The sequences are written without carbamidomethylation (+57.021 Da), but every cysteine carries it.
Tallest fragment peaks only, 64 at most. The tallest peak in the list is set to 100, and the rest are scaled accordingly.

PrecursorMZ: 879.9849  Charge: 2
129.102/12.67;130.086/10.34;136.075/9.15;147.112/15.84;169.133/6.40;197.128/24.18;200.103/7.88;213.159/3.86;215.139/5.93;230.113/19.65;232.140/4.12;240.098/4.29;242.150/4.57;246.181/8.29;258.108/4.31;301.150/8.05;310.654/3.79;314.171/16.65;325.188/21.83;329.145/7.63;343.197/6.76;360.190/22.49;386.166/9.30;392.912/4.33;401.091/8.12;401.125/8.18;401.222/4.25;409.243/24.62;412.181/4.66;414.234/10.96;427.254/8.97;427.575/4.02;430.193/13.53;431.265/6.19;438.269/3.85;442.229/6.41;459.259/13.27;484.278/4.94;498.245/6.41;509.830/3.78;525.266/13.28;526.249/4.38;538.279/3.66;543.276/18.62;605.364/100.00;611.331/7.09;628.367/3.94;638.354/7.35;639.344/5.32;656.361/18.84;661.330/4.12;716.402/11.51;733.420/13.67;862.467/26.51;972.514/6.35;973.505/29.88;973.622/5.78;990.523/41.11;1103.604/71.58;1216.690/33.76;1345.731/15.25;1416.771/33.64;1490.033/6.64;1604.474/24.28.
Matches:
  ITQAELIQEQPVYVK (confidence 0.99)
Modifications: none; Elemental formula: C80H131N19O25; Monoisotopic mass: 1757.9564 Da; Share of listed intensity explained: 85%; Bond coverage: 12 of 14; Taxon: Schistosoma mansoni; Residues the ladder does not order: I1-T2, P11-V12
Identified fragments: 605.364 -> y5, 1103.604 -> y9, 990.523 -> y8, 1216.690 -> y10, 1416.771 -> y12, 973.505 -> y8-NH3, 862.467 -> y7, 409.243 -> y3, 197.128 -> b2-H2O, 360.190 -> internal PVY, 325.188 -> b3-H2O, 230.113 -> internal TQ, 656.361 -> b6, 543.276 -> b5, 314.171 -> internal AEL, 147.112 -> y1, 1345.731 -> y11, 733.420 -> y6, 430.193 -> internal TQAE, 525.266 -> b5-H2O, 459.259 -> internal PVYV, 129.102 -> y1-H2O, 716.402 -> y6-NH3, 414.234 -> b4, 130.086 -> y1-NH3, 386.166 -> internal QEQ, 136.075 -> immonium Y, 427.254 -> internal AELI, 246.181 -> y2, 301.150 -> internal TQA, 200.103 -> internal QA, 329.145 -> internal QAE, 638.354 -> b6-H2O, 343.197 -> b3, 442.229 -> internal QAEL, 972.514 -> y8-H2O, 215.139 -> b2, 484.278 -> internal ELIQ, 242.150 -> internal IQ, 526.249 -> b5-NH3, 258.108 -> internal QE, 240.098 -> internal QE-H2O, 628.367 -> a6

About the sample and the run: Sample origin: Schistosoma mansoni. Proteins were cut into peptides with trypsin. Recorded on Q Exactive HF.